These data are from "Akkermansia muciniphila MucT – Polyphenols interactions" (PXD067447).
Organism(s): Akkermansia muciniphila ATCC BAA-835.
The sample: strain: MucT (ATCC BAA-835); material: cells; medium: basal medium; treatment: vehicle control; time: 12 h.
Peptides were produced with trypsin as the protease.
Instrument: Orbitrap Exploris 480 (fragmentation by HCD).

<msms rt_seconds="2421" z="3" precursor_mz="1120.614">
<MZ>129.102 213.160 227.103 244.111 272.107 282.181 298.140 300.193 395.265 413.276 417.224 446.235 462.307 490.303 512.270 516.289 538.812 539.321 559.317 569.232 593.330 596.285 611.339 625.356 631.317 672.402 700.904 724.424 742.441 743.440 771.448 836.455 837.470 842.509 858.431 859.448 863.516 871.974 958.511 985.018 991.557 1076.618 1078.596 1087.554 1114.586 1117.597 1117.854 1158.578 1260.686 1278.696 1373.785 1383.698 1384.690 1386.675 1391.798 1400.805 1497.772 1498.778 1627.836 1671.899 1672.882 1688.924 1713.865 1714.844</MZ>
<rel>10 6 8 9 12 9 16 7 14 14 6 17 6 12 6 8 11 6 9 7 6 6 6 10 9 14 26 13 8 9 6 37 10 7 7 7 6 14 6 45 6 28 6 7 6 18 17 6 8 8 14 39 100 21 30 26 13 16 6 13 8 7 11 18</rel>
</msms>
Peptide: KITFPIYQSLSIPEAPC[Propionamide]PGGLPHAVLIGANGK
How sure: 0.40
Other possibilities: something unlisted (confidence 0.60)
Neutral mass: 3358.820 Da
Ions assigned:
129.102,y1-H2O
213.160,internal VL
227.103,internal PE
244.111,internal PC[Propionamide]-CO
272.107,internal PC[Propionamide]
298.140,internal PEA
446.235,y5
462.307,a4
490.303,b4
538.812,y11++
559.317,y6
596.285,internal PC[Propionamide]PGGL
672.402,y7
700.904,y15++
836.455,y17++
842.509,y9
871.974,y18++
985.018,y20++
991.557,b8
1076.618,y11
1078.596,b9
1260.686,b11-H2O
1278.696,b11
1373.785,b12-H2O
1391.798,b12
1400.805,y15
1671.899,y17
1688.924,b15